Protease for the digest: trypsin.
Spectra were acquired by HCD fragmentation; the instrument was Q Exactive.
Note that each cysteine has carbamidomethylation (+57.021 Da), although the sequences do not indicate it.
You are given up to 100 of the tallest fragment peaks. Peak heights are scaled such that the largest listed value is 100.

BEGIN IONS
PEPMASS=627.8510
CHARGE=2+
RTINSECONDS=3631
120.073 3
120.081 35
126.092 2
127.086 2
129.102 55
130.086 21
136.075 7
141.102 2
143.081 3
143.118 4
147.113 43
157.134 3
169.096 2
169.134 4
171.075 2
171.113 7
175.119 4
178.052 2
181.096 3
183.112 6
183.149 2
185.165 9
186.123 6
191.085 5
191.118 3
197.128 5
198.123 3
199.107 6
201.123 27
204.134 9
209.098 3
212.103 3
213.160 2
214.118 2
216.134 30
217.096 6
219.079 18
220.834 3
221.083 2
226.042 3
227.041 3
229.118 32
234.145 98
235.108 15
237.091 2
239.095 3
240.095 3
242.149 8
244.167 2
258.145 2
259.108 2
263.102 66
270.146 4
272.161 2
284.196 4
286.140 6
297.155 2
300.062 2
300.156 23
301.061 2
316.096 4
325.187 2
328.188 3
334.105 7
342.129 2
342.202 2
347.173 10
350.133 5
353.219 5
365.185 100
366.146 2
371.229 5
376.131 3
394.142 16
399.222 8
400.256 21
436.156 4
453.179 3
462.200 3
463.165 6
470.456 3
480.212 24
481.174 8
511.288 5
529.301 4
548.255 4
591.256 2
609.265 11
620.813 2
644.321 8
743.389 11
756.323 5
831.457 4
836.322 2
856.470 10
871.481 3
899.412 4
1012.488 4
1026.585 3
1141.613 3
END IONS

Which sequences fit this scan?
IDAVIVDEPVGK
Conf.: 99%

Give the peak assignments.
ion	m/z
y1-18	129.102
y1-17	130.086
y1	147.113
y2-18	186.123
a2	201.123
y2	204.134
b2	229.118
a3	272.161
internal AVI	284.196
internal DAV	286.140
b3	300.156
internal IVD	328.188
internal DEP	342.129
a4	371.229
b4	399.222
y4	400.256
y5-18	511.288
y5	529.301
y6	644.321
y7	743.389
y8	856.470
y10	1026.585
y11	1141.613

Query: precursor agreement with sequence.
Theory gives m/z 627.8506; the error is then +0.6 ppm.